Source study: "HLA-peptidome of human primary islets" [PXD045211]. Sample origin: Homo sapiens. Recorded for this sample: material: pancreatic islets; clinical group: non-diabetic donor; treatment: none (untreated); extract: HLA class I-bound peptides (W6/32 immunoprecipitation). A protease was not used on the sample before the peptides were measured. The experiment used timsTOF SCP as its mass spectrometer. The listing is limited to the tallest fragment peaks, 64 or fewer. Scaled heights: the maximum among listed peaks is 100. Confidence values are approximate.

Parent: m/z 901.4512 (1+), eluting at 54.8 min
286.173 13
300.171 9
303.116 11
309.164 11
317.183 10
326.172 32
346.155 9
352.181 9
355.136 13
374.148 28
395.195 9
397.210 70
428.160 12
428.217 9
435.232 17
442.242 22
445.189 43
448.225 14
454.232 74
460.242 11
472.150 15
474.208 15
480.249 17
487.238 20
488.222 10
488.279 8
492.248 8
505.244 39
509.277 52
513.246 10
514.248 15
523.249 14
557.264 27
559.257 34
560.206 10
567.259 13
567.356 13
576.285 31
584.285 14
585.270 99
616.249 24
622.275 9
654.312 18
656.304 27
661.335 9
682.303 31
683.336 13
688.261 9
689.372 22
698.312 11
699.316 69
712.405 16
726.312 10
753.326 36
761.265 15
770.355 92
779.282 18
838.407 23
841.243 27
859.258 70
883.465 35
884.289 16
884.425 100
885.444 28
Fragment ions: y(3) +NAL 317.183, y(4) +M 448.225, y(5) +G 505.244, y(6) +A 576.285, y(7) +L 689.372, b(3) +DPL 326.172, b(4) +A 397.210, b(5) +G 454.232, b(6) +M 585.270, b(7) +N 699.316, b(8) +A 770.355, y(5)-NH3 488.222, y(6)-NH3 559.257, b(6)-H2O 567.259, b(8)-NH3 753.326, precursor-NH3 884.425, internal-GMN 303.116, internal-AGMN 374.148, internal-PLAGMN 584.285
Call: DPLAGMNAL
Reliability: high, 99%
Chemical formula: C38H64N10O13S
Calculated mass: 900.4375 Da
Matched intensity: 49%
Cleavages seen: 7 of 8
From protein: Trinucleotide repeat-containing gene 18 protein (TNRC18, O15417)
Species: Homo sapiens
Stretches of unproven order: D1-P2